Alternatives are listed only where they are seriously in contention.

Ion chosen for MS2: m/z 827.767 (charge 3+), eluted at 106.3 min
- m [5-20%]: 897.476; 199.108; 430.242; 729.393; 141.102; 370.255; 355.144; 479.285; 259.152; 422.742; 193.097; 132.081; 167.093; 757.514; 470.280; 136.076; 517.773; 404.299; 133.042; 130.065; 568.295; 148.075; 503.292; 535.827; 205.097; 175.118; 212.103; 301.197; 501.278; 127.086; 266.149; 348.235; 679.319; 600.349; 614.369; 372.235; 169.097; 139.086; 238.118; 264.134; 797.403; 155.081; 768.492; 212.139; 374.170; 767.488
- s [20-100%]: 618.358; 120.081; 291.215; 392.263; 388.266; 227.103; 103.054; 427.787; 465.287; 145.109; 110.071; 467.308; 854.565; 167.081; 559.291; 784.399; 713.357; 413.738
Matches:
#1 [iTRAQ4plex]-NLPEDAIHTMIENLQPETK[iTRAQ4plex] [almost certain, 99%]
Molecular formula: C102[13C]6H177N27[15N]2O35S | Calculated monoisotopic mass: 2480.2825 Da | Share of listed intensity explained: 37% | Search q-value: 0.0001 | From protein: Collagen alpha-1(XII) chain (COL12A1, Q99715) | Protein positions: 952-970 | Species: Homo sapiens | Precursor neutral mass: 2480.279 Da | Residues whose order the peaks leave open: P3-D5, M10-Q15, P16-E17
Fragment ions:
mz,ion
110.071,H immonium
145.109,intact tag
259.152,b1
291.215,y1
372.235,b2
392.263,y2
503.292,y3-H2O
517.773,b8 2+
559.291,b9-H2O 2+
568.295,b9 2+
600.349,y4-H2O
618.358,y4
713.357,b5
729.393,y5-NH3
784.399,b6
897.476,b7

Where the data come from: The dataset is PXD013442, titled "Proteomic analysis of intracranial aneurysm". The sample was sourced from Homo sapiens. Sample conditions: material: brain vessel tissue; groups in itraq mix: control and three intracranial aneurysm subgroups (pooled). Proteins were digested with trypsin. Tandem mass spectra were obtained on LTQ Orbitrap by means of HCD fragmentation.